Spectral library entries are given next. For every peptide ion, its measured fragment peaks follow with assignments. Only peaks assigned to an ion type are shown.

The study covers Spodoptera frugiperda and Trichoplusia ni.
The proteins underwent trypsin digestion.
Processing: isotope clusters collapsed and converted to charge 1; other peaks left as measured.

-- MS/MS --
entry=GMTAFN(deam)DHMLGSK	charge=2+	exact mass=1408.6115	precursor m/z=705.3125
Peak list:
902.402(1.000) [y8]|1049.475(0.993) [y9]|120.081(0.586) [imm(F)]|191.118(0.574) [int(AF-CO)]
219.113(0.490) [int(AF)]|161.075(0.330) [a2]|272.107(0.326) [b3-H2O]|290.117(0.313) [b3]
672.354(0.302) [y6]|343.145(0.295) [b4-H2O]|525.245(0.283) [y9 2+]|404.253(0.264) [y4]
787.371(0.230) [y7]|1120.508(0.209) [y10]|1221.551(0.142) [y11]|189.069(0.141) [b2]
535.291(0.133) [y5]|291.166(0.116) [y3]|129.102(0.097) [y1-H2O]|147.113(0.091) [y1]
Confidence: confident

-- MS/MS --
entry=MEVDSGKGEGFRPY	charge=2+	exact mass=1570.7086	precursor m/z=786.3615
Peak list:
1571.710(1.000) [precursor]|825.383(0.607) [y7]|261.092(0.515) [b2]|1212.566(0.384) [y11]
1097.539(0.250) [y10]|1010.513(0.131) [y9]|639.329(0.122) [y5]|233.095(0.116) [a2]
656.319(0.101) [y12 2+]|1311.616(0.098) [y12]|279.134(0.092) [y2]
Confidence: confident

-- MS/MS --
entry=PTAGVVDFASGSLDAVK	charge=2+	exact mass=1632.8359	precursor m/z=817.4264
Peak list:
1208.614(1.000) [y12]|1109.551(0.784) [y11]|327.167(0.474) [b4]|994.524(0.445) [y10]
398.241(0.355) [a5]|1435.746(0.352) [y15]|426.236(0.327) [b5]|847.449(0.322) [y9]
776.418(0.291) [y8]|1364.724(0.248) [y14]|171.113(0.247) [a2]|199.108(0.228) [b2]
181.097(0.202) [b2-H2O]|252.134(0.199) [b3-H2O]|317.218(0.151) [y3]|1307.682(0.142) [y13]
689.384(0.129) [y7]|270.145(0.128) [b3]|408.227(0.075) [b5-H2O]|525.306(0.061) [b6]
787.389(0.058) [b8]|432.248(0.055) [y4]|147.113(0.053) [y1]|228.134(0.051) [int(AGV)]
230.114(0.048) [int(TAG)]|640.334(0.044) [b7]|246.180(0.042) [y2]|129.102(0.039) [y1-H2O]
130.086(0.038) [y1-NH3]
Confidence: confident